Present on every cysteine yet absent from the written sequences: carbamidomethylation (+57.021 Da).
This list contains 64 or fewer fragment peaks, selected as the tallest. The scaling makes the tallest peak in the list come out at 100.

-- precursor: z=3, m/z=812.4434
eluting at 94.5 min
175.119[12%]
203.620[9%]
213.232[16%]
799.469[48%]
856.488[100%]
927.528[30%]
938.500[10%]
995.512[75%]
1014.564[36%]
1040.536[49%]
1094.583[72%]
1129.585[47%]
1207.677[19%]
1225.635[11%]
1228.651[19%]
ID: VLTSHTDIAGVIVDSAGPSIVVER
ID confidence: 90%
Calculated monoisotopic mass: 2434.3068 Da
Mass error: +0.7 ppm
Matched intensity: 85%
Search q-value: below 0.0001
Neutral mass: 2434.308 Da
Order not fixed by the main ion series: V1-A9, P18-E23
Assignments:
175.119[12%] (y1)
203.620[9%] (?)
213.232[16%] (?)
799.469[48%] (y7)
856.488[100%] (y8)
927.528[30%] (y9)
938.500[10%] (b9)
995.512[75%] (b10)
1014.564[36%] (y10)
1040.536[49%] (?)
1094.583[72%] (b11)
1129.585[47%] (y11)
1207.677[19%] (b12)
1225.635[11%] (?)
1228.651[19%] (y12)

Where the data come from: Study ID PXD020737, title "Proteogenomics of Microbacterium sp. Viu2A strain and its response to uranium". Material from Microbacterium sp. was analysed. Proteolytic enzyme: trypsin. What were the spectra measured on? Q Exactive HF.